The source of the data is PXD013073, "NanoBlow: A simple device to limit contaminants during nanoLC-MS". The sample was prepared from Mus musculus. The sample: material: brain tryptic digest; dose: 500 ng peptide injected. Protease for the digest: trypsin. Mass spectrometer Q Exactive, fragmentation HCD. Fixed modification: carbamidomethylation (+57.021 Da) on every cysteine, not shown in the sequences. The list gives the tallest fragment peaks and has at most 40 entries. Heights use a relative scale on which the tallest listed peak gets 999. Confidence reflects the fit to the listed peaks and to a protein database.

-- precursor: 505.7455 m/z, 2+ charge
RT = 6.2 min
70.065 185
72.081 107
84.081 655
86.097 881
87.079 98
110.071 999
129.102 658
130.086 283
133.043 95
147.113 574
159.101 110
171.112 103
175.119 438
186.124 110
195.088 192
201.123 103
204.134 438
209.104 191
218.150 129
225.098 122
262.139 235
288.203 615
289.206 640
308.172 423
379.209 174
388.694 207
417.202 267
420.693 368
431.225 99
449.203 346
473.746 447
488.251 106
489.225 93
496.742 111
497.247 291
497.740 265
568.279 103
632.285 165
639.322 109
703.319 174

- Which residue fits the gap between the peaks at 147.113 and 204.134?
  For a gap of 57.021, the match is glycine (G), with residue mass 57.021.

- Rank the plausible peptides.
  IGHAHSGM[Oxidation]GK (98%)

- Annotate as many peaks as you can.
  84.081 → imm. K-NH3
86.097 → imm. L/I
110.071 → imm. H
129.102 → y1-H2O+
130.086 → y1-NH3+
147.113 → y1+
171.112 → b2+
186.124 → y2-H2O+
195.088 → int(GH)
204.134 → y2+
209.104 → int(HA)
225.098 → int(HS)
308.172 → b3+
379.209 → b4+
388.694 → y8-CH4SO++
417.202 → y9-CH4SO++
420.693 → y8++
431.225 → y5-CH4SO+
449.203 → y9++
473.746 → precursor-CH4SO++
496.742 → precursor-H2O++
568.279 → y6-CH4SO+
632.285 → y6+
639.322 → y7-CH4SO+
703.319 → y7+

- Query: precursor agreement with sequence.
  Error +0.1 ppm vs. calculated m/z 505.7455.

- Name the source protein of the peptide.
  Synapsin-2 (Syn2, Q64332), residues 271 to 280.

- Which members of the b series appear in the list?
  b2, b3 and b4.